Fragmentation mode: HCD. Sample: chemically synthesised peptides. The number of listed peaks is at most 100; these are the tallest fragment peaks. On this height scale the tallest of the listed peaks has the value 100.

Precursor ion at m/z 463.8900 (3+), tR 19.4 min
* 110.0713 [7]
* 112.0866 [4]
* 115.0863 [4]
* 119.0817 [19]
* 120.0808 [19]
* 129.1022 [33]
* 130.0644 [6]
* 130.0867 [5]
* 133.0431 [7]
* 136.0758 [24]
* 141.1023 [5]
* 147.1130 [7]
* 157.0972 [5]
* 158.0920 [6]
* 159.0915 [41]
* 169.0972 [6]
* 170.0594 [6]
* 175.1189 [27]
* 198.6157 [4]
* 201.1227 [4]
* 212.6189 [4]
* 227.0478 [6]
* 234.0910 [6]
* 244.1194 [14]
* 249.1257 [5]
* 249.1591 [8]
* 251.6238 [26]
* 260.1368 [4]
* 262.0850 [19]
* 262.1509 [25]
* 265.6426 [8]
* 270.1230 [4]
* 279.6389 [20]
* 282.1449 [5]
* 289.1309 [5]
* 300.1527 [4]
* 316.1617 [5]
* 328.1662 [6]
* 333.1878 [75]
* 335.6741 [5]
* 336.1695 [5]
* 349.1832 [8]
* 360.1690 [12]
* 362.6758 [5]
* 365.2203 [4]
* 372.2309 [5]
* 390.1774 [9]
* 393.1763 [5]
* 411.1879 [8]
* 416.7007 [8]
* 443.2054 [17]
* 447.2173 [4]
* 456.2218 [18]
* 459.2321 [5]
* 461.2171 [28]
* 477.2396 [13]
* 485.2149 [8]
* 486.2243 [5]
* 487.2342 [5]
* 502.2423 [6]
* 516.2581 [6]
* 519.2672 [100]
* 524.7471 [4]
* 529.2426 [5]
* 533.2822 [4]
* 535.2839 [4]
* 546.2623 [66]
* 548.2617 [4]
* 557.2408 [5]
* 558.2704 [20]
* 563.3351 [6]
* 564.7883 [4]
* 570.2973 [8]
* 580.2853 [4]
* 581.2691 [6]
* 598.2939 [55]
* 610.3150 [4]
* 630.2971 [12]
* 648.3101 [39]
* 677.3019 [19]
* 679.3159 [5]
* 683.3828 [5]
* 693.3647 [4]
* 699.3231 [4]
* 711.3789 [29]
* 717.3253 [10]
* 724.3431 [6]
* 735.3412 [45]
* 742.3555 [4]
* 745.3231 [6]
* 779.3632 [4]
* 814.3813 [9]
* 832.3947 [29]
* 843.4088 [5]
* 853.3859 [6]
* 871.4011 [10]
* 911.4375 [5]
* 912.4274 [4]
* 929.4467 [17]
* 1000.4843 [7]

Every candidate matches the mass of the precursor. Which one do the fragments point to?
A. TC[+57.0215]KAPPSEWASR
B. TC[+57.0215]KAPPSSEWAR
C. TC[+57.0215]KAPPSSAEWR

A
The matched b and y ions number 21 for A, 15 for B and 15 for C.

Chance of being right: 99%
Labelled peaks: 112.0866 immonium R-NH3 | 133.0431 immonium C(cam) | 141.1023 internal-AP-CO | 158.0920 y1-NH3 | 159.0915 immonium W | 169.0972 internal-AP | 175.1189 y1 | 234.0910 a2 | 251.6238 y4-NH3²⁺ | 260.1368 y4²⁺ | 262.0850 b2 | 262.1509 y2 | 279.6389 b5²⁺ | 282.1449 internal-PPS | 289.1309 internal-C[+57.0215]K | 316.1617 y3-NH3 | 328.1662 b6²⁺ | 333.1878 y3 | 360.1690 internal-C[+57.0215]KA | 362.6758 b7-H2O²⁺ | 390.1774 b3 | 411.1879 internal-PPSE | 416.7007 y7²⁺ | 443.2054 b4-H2O | 456.2218 y8-H2O²⁺ | 461.2171 b4 | 502.2423 y4-NH3 | 519.2672 y4 | 529.2426 b9²⁺ | 558.2704 b5 | 564.7883 y10²⁺ | 630.2971 y5-H2O | 648.3101 y5 | 717.3253 y6-H2O | 724.3431 b7-H2O | 735.3412 y6 | 742.3555 b7 | 814.3813 y7-H2O | 832.3947 y7 | 853.3859 b8-H2O | 871.4011 b8 | 911.4375 y8-H2O | 912.4274 y8-NH3 | 929.4467 y8 | 1000.4843 y9